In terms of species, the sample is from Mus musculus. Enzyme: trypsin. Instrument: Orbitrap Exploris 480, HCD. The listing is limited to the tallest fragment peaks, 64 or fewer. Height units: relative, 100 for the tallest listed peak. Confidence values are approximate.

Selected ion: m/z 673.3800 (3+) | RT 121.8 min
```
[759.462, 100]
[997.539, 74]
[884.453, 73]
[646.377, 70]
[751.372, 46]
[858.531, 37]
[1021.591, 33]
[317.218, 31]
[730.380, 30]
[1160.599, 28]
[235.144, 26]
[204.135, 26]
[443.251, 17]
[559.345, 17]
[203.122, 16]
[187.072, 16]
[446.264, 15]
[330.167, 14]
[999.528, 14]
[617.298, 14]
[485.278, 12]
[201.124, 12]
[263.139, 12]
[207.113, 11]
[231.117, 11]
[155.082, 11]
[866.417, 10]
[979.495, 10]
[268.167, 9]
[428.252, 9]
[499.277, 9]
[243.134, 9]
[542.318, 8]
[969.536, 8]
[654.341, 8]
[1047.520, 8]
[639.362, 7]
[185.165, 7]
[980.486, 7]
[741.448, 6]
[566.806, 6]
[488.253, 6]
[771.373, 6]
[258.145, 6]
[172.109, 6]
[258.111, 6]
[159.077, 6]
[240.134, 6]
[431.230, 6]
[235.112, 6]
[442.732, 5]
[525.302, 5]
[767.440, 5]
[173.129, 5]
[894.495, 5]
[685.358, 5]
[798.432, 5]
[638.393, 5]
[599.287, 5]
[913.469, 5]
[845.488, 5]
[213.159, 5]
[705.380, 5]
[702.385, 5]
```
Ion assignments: internal-PG at 155.082, internal-LS-CO at 173.129, internal-VL-CO at 185.165, internal-LS at 201.124, a2+ at 203.122, y2+ at 204.135, internal-VL at 213.159, b2+ at 231.117, internal-YV-CO at 235.144, internal-EK-H2O at 240.134, internal-EI at 243.134, internal-EK at 258.145, internal-YV at 263.139, internal-IPG at 268.167, y3+ at 317.218, internal-SLE at 330.167, y4-H2O+ at 428.252, internal-PGIY at 431.230, b8++ at 442.732, internal-LSLE at 443.251, y4+ at 446.264, b4+ at 488.253, b9++ at 499.277, y5-NH3+ at 542.318, y5+ at 559.345, b5-H2O+ at 599.287, b5+ at 617.298, y6+ at 646.377, a6+ at 702.385, b6+ at 730.380, y7-H2O+ at 741.448, y7+ at 759.462, y8+ at 858.531, b8+ at 884.453, b9+ at 997.539, y9+ at 1021.591, b10+ at 1160.599
Suggested sequence: MVEKEIPGIYVLSLEIGK (confidence 99%)
Mods: none
Mass error: +0.6 ppm
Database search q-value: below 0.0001
Protein match: Palmitoyl-protein thioesterase 1 (Ppt1, O88531)
Residues: 57-74
Protein's organism: Mus musculus
Measured neutral mass: 2017.118 Da
Order not fixed by the main ion series: M1-V2, E3-K4, P7-G8, G17-K18